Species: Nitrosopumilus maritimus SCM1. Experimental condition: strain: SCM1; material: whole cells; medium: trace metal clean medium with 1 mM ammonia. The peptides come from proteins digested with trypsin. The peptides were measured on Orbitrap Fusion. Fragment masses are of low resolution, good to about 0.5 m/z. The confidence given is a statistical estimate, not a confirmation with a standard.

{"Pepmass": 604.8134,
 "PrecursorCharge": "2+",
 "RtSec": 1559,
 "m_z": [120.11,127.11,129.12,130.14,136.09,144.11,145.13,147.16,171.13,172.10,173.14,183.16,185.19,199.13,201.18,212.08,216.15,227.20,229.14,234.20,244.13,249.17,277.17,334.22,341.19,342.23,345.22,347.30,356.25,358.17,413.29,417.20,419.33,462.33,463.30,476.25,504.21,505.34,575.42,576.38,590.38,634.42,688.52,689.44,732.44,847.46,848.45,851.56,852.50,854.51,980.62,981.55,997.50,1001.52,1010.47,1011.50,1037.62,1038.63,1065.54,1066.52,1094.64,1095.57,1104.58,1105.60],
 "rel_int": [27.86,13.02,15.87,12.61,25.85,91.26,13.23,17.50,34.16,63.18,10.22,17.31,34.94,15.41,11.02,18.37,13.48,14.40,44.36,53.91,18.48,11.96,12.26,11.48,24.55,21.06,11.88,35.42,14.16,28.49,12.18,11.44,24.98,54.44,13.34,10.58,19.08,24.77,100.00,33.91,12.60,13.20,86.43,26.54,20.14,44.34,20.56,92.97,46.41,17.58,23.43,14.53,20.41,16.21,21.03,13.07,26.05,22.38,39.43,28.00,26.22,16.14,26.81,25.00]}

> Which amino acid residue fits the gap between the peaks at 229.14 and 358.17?
A gap of 129.03 fits glutamate (E), residue mass 129.04.

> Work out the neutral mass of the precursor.
By the relation M = (m/z − 1.00728) × 2, M is 1207.612 Da.

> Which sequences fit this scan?
NGGEYILDISK, firm, 99%

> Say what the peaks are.
y(5) 575.42, y(7) 851.56, a(2) 144.11, y(6) 688.52, b(2) 172.10, y(4) 462.33, y(2) 234.20, y(7) iso1 852.50, b(3) 229.14, y(3) 347.30, y(5) iso1 576.38, b(4) 358.17, y(6) iso1 689.44, y(10) 1094.64, y(9) 1037.62, Y immonium 136.09, b(4)-NH3 341.19, y(8) 980.62, b(5)-NH3 504.21, b(3)-NH3 212.08, y(1) 147.16, y(10) iso1 1095.57, y(1)-H2O 129.12, y(8) iso1 981.55, y(2)-H2O 216.15, y(4) iso1 463.30, b(6) 634.42, a(3) 201.18

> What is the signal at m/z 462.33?
m/z 462.33, ion y(4), the last 4 residues (DISK), charge 1+.